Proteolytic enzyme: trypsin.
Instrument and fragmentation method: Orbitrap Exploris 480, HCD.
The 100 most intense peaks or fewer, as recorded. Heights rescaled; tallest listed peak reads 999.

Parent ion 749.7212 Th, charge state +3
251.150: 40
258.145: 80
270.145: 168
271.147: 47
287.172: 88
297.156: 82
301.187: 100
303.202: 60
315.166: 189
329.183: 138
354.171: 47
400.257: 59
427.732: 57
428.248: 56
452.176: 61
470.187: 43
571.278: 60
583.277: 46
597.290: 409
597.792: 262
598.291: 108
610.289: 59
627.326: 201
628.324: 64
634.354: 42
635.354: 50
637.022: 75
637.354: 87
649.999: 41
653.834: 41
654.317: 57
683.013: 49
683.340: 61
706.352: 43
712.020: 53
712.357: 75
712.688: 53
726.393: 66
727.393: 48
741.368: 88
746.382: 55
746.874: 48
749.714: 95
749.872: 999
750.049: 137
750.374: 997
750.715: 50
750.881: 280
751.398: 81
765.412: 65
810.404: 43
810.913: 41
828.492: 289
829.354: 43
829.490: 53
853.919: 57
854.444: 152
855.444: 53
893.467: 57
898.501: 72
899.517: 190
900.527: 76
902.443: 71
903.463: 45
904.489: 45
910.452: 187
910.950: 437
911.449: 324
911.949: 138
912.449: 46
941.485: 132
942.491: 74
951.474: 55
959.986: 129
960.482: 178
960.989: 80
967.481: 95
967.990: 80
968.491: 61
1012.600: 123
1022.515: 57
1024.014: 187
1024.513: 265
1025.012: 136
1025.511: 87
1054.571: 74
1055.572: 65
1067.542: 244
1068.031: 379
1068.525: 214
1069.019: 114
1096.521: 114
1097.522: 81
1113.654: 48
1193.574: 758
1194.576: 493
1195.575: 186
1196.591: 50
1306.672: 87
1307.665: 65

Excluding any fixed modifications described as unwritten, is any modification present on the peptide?
Yes, list carbamidomethylation on C20.

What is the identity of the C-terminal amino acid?
R = arginine.

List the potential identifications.
  ISGAVGTFAHLPPAVEEHVC[Carbamidomethyl]R (prob. 0.90)

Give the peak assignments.
b(3) (258.15), a(4) (301.19), SGAV internal (315.17), b(4) (329.18), a(5) (400.26), b(5) (428.25), y(4) (571.28), y(10)²⁺ (597.29), y(10)²⁺ M+1 (597.79), y(10)²⁺ M+2 (598.29), y(11)²⁺ (653.83), y(19)³⁺ (683.01), y(20)³⁺ (712.02), y(20)³⁺ M+1 (712.36), y(20)³⁺ M+2 (712.69), p³⁺ (749.71), p³⁺ M+1 (750.05), b(16)-H2O²⁺ (765.41), y(6) (829.35), y(16)²⁺ (910.45), b(10) (941.49), b(10) M+1 (942.49), y(17)-NH3²⁺ (951.47), y(17)²⁺ (959.99), y(17)²⁺ M+1 (960.48), y(17)²⁺ M+2 (960.99), y(19)²⁺ (1024.01), y(19)²⁺ M+1 (1024.51), y(19)²⁺ M+2 (1025.01), y(19)²⁺ M+3 (1025.51), b(11) (1054.57), b(11) M+1 (1055.57), y(20)²⁺ (1067.54), y(9) (1096.52), y(9) M+1 (1097.52), y(10) (1193.57), y(10) M+1 (1194.58), y(10) M+2 (1195.58), y(11) (1306.67), y(11) M+1 (1307.67)
Likely interfering peptide: KLNAQLTELSQEQADYIGVK/3 at m/z 750.06, with y(3) (303.20), y(8) (893.47), b(8) (898.50), y(9) (1022.52)